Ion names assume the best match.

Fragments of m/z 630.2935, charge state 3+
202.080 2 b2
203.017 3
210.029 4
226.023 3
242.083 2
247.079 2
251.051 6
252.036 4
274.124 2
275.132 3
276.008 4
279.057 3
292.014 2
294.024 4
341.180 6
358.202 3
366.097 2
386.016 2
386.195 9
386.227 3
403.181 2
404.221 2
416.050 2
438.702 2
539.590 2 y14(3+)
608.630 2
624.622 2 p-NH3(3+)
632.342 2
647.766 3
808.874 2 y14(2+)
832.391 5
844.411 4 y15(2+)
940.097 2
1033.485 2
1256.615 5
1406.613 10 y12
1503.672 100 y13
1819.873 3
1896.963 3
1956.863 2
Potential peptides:
#1 SNALPLTEDDGDERNSR [0.90]
Formula: C74H121N25O33
Calculated mass: 1887.8559 Da
Error: +1.5 ppm
Explained intensity: 54%
Cleavages seen: 4 of 16
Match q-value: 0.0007
Protein: GTPase-activating protein SAC7 (SAC7, P17121)
Organism: Saccharomyces cerevisiae
Measured neutral mass: 1887.859 Da

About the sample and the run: The analysed material came from Saccharomyces cerevisiae. The protease used was trypsin. Instrument for these spectra: impact II. Note that fragments of known charge are reported as if singly charged.